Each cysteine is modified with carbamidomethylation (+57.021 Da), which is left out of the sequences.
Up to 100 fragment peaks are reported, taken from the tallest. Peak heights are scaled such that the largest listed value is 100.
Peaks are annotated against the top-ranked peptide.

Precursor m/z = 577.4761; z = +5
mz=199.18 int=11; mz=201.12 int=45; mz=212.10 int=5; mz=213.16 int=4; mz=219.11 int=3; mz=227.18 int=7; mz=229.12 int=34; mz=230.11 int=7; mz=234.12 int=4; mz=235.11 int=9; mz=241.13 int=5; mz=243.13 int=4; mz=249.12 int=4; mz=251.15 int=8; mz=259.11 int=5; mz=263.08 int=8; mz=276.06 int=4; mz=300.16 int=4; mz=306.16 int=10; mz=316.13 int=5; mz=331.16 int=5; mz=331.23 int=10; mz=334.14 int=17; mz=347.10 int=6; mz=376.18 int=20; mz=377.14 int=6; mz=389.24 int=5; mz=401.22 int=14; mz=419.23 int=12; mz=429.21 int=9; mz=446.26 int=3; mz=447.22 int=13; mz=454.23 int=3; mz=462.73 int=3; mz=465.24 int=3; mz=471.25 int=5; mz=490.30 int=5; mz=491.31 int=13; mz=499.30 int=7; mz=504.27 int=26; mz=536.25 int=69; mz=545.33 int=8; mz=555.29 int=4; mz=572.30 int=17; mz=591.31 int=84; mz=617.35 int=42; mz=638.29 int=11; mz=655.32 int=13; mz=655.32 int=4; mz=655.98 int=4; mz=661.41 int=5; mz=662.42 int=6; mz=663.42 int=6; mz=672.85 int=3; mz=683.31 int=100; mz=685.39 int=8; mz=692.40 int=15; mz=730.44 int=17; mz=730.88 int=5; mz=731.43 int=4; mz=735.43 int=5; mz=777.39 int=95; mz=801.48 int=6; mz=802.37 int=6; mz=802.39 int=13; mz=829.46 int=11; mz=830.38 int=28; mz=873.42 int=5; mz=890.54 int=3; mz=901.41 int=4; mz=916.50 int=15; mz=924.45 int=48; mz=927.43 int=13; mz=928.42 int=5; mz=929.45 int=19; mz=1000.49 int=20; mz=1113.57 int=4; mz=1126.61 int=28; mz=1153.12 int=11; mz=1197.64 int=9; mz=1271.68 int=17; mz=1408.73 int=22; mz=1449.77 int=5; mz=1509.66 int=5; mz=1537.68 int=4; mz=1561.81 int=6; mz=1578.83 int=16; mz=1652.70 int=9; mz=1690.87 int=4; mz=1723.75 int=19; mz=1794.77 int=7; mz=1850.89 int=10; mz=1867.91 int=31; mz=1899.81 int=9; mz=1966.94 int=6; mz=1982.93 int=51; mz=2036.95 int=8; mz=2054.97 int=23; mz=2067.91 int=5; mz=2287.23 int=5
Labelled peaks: 331.23 (y3+ +ALK), 446.26 (y4+ +D), 545.33 (y5+ +V), 692.40 (y6+ +F), 829.46 (y7+ +H), 572.30 (y10++ +SLN), 1271.68 (y12+ +GA), 1408.73 (y13+ +H), 1578.83 (y15+ +GL), 1867.91 (y17+ +CE), 1982.93 (y18+ +D), 536.25 (b4+), 683.31 (b5+ +F), 830.38 (b6+ +F), 901.41 (b7+ +A), 1561.81 (y15-NH3+), 1690.87 (y16-NH3+), 1850.89 (y17-NH3+), 2036.95 (y19-NH3+), 241.13 (b2-NH3+), 655.32 (a5+), 802.39 (a6+), 873.42 (a7+), 300.16 (EGL internal), 334.14 (FAD internal), 347.10 (ADC internal)
Putative IDs: {"TRYDFFADCEGLHGASLNHFVDALK": "confident"}
Modifications: only the fixed ones
Calculated monoisotopic mass: 2882.3446 Da
Cleavages seen: 14 of 24
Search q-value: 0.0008
Source protein: phenylalanine 4-monooxygenase (NEMVEDRAFT_v1g237576, A7SX22)
Position in protein: 71-95
Organism: Nematostella vectensis
Observed mass: 2882.344 Da
Residues whose order the peaks leave open: T1-D4, C9-E10, G11-L12, G14-A15, S16-N18, A23-K25

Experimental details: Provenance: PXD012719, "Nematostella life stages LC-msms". Biological source: Nematostella vectensis. Proteins were cut into peptides with trypsin. The instrument used was Q Exactive. Peaks come from MaxQuant's processed lists, in which most multiply charged fragments are given as 1+.